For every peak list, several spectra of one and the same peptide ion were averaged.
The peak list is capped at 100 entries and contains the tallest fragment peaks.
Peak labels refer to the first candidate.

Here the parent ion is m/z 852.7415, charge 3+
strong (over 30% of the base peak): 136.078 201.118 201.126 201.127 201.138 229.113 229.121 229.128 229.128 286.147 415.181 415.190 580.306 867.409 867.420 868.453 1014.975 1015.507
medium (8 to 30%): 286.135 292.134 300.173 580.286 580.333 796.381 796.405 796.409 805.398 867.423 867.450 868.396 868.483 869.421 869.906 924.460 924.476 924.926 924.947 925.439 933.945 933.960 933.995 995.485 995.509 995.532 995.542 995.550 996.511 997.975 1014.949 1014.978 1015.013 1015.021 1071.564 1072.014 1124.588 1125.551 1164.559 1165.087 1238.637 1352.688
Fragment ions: y4 = 580.306; y6 +TD = 796.381; y7 +A = 867.420; y8 +K = 995.509; y9 +E = 1124.588; y11 +DL = 1352.688; y13^2 +EQ = 805.398; y14^2 +Q = 869.421; y16^2 +YQ = 1014.978; y19^2 +GEI = 1164.559; b2 +DI = 229.121; b3 +G = 286.135; b4 +E = 415.181; y2-18 = 286.147; y15-18^2 = 924.460; y15-17^2 = 924.926; a2 = 201.126; Y immonium = 136.078; y15-18^2 M+1 = 924.947; y15-18^2 M+2 = 925.439
Potential peptides: {"DIGEIYQQEQDLEKATDYLER": "high, 99%"}
PTMs: none
Formula: C110H170N28O42
Bonds covered: 12 of 20
Order not fixed by the main ion series: D1-I2, Y6-Q7, E9-Q10, D11-L12, T16-D17, Y18-R21

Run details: Source species: Zea mays. How were the ions fragmented? By CID.